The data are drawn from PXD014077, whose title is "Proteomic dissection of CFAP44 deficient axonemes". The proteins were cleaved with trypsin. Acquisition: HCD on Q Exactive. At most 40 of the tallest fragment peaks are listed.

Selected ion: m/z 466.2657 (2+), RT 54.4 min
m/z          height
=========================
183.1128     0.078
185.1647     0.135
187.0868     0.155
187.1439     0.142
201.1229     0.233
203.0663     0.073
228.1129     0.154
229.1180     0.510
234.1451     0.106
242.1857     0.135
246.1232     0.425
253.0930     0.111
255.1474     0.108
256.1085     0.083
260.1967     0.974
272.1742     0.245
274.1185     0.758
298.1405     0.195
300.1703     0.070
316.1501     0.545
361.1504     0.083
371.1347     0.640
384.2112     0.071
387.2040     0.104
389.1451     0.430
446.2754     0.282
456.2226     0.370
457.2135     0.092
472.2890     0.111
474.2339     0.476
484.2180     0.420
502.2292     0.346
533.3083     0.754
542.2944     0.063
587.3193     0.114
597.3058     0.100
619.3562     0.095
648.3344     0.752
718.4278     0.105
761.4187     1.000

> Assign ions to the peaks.
260.1967 [y(2) +LK], 446.2754 [y(3) +W], 533.3083 [y(4) +S], 648.3344 [y(5) +D], 761.4187 [y(6) +L], 242.1857 [y(2)-H2O], 298.1405 [internal-LDS-H2O], 316.1501 [internal-LDS], 371.1347 [internal-DSW-H2O], 387.2040 [internal-SWL], 389.1451 [internal-DSW], 502.2292 [internal-LDSW]

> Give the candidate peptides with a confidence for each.
AVLDSWLK (prob. 99%)

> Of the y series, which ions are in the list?
y2, y3, y4, y5 and y6.